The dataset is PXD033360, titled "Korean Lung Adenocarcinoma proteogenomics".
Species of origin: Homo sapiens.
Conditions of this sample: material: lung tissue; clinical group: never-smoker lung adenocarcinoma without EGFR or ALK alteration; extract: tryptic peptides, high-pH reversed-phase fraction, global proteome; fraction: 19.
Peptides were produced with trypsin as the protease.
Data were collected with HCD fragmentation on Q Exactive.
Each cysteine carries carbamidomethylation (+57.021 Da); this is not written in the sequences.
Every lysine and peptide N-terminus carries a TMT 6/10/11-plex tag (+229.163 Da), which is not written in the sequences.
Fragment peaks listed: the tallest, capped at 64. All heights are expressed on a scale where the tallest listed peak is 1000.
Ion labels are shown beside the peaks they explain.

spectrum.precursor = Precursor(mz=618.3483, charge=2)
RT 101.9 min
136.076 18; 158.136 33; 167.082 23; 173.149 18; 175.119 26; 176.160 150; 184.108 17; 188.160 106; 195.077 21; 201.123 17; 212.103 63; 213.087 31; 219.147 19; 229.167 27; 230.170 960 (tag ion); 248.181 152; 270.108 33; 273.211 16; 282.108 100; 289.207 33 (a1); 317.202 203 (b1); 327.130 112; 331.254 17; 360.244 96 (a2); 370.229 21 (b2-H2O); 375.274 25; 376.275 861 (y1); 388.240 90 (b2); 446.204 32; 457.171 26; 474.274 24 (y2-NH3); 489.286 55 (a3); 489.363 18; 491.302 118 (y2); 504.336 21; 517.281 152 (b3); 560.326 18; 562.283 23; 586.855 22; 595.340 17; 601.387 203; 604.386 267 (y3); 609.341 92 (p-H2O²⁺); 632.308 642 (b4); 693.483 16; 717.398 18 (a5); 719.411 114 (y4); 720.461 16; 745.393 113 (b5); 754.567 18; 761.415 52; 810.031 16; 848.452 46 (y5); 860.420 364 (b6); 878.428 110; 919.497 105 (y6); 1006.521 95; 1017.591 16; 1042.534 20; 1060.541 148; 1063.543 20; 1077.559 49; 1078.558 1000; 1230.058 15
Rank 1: SAEDLDK [99%]
Theoretical neutral mass: 1234.6811 Da | Precursor error: +0.8 ppm | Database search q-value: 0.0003 | Residues the ladder does not order: none